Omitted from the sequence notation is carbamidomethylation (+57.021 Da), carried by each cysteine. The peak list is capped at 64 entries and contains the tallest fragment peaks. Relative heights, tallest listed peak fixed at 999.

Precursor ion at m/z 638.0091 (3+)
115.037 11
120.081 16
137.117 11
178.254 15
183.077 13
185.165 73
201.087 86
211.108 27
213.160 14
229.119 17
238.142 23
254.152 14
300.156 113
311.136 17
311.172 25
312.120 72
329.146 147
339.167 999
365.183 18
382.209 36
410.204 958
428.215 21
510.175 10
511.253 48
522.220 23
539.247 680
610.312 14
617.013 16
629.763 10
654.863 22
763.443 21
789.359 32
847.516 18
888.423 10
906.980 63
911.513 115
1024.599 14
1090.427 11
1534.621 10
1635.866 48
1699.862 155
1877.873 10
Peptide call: VLDFEHFLPM[+15.9949]LQTVAK[+8.0142]
Probability: 0.75
Ions assigned: 1699.862 [y14], 911.513 [y8], 185.165 [a2], 906.980 [y15++], 1635.866 [y14-CH4SO], 654.863 [y11++], 847.516 [y8-CH4SO], 120.081 [imm. F], 213.160 [b2], 1024.599 [y9], 137.117 [y1-H2O], 888.423 [b7]

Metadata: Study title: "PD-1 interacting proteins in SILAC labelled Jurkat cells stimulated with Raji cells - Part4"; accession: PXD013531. Sampled organism(s): Homo sapiens. The digesting enzyme was trypsin. The mass spectrometer was Orbitrap Fusion Lumos. Multiply charged fragments may be listed at their singly charged m/z, since the data were charge-deconvoluted.